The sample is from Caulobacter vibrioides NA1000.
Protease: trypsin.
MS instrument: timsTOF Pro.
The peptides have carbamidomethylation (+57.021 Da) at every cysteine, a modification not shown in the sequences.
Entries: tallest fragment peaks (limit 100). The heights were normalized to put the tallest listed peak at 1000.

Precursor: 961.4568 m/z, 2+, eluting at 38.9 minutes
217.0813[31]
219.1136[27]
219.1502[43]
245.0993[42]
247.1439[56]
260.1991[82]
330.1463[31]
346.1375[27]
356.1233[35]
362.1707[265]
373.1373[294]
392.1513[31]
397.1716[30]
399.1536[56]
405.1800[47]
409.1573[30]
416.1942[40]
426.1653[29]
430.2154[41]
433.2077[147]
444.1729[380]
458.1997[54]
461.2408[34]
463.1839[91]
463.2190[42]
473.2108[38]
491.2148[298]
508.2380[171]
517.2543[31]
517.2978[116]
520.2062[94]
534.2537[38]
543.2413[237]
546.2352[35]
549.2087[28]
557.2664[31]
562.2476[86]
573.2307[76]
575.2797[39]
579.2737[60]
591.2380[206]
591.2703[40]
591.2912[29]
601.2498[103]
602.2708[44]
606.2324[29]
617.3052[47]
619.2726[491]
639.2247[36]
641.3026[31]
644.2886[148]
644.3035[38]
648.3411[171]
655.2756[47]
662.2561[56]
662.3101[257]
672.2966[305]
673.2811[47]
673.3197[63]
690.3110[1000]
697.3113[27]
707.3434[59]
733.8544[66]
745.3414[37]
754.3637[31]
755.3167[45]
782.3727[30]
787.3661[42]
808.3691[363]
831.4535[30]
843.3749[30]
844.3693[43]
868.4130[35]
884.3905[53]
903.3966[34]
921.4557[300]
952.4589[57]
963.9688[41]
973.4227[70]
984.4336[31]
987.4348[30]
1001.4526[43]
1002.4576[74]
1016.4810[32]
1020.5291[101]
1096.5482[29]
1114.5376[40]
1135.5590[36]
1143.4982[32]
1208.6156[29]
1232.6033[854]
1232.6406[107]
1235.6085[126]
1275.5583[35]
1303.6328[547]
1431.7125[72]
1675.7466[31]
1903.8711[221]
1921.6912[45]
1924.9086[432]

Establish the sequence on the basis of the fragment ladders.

The precursor's neutral mass is 1920.899 Da, given m/z 961.4568 and charge 2+.

y ladder as read from the C-terminus, with water plus a proton (19.018) as the base:
y2 260.1991: +241.1813 = maybe K + L/I; order not shown
y4 517.2978: +257.0987 = maybe A + W, or C(+57.02) + P, or E + Q; order not shown
y5 648.3411: +131.0433 = M
y6 808.3691: +160.0280 = C(+57.02)
y7 921.4557: +113.0866 = L/I
y8 1020.5291: +99.0734 = V
y9 1135.5590: +115.0299 = D
y10 1232.6033: +97.0443 = P
y11 1303.6328: +71.0295 = A
y(n) 1675.7466: +372.1138 = residues not identified by this step
How far from the last y ion to MH+? 246.16 = residues not identified by this step

b series, read from the N-terminus, beginning at a proton (1.007):
b2 247.1439: +246.1366 = maybe F + V; order not shown
b3 362.1707: +115.0268 = D
b4 491.2148: +129.0441 = E
b5 619.2726: +128.0578 = Q
b6 690.3110: +71.0384 = A
b7 787.3661: +97.0551 = P
b9 1001.4526: +214.0865 = maybe D + V; order not shown
b10 1114.5376: +113.0850 = L/I

That gives [246.1366]DEQAPDVLCM[257.0987][241.1813]; these steps do not settle the rest. L stands for leucine or isoleucine, which have the same mass.

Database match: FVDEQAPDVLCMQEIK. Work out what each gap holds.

FV weighs 246.137, for the gap of 246.1366.
QE weighs 257.101, for the gap of 257.0987.
IK weighs 241.179, for the gap of 241.1813.
The peptide's calculated mass is 1920.896 Da.

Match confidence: 0.99
Peaks accounted for:
- 260.1991: y2
- 517.2978: y4
- 648.3411: y5
- 808.3691: y6
- 921.4557: y7
- 1020.5291: y8
- 1135.5590: y9
- 1232.6033: y10
- 1303.6328: y11
- 1431.7125: y12
- 1675.7466: y14
- 247.1439: b2
- 362.1707: b3
- 491.2148: b4
- 619.2726: b5
- 690.3110: b6
- 787.3661: b7
- 1001.4526: b9
- 1114.5376: b10
- 707.3434: y12-18(2+)
- 473.2108: b4-18
- 672.2966: b6-18
- 673.2811: b6-17
- 884.3905: b8-18
- 984.4336: b9-17
- 1096.5482: b10-18
- 219.1502: a2
- 463.2190: a4
- 952.4589: p-18(2+)
- 373.1373: internal DEQ
- 444.1729: internal DEQA